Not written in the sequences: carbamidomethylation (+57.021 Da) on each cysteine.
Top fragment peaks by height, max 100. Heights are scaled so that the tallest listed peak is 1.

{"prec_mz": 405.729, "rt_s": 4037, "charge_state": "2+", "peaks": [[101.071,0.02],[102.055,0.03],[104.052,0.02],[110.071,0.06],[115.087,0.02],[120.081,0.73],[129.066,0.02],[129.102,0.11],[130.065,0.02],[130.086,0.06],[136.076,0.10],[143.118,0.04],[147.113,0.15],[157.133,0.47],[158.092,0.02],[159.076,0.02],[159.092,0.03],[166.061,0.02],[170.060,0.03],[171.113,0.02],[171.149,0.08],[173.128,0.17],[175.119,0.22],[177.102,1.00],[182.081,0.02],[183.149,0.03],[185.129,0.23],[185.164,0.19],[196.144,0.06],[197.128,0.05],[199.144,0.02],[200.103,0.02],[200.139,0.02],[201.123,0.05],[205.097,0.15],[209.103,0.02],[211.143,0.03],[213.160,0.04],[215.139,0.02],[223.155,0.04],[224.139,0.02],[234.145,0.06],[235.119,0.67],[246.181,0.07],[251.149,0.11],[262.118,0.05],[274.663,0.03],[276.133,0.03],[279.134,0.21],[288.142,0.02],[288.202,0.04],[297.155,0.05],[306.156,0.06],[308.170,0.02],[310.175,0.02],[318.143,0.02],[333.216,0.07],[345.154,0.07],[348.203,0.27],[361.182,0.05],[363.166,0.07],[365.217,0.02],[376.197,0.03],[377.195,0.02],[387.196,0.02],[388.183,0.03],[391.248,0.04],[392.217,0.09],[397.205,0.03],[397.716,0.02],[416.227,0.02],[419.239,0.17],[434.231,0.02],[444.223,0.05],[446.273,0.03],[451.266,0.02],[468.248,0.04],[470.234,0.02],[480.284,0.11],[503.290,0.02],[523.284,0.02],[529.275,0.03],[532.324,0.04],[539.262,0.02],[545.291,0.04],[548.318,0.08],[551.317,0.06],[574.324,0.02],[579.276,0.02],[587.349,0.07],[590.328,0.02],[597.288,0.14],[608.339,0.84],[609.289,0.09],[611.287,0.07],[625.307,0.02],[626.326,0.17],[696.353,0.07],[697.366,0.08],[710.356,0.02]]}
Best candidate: IAPHLPY (0.80)
Measured neutral mass: 809.443 Da
Marked peaks: 110.071: imm H, 136.076: imm Y, 157.133: a2, 182.081: y1, 185.129: b2, 279.134: y2, 392.217: y3, 419.239: b4, 529.275: y4, 532.324: b5, 626.326: y5, 697.366: y6

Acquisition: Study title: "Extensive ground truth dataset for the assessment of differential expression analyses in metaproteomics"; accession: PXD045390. The peptides come from proteins digested with trypsin. The instrument in this experiment was Orbitrap Exploris 480; ions were fragmented by HCD.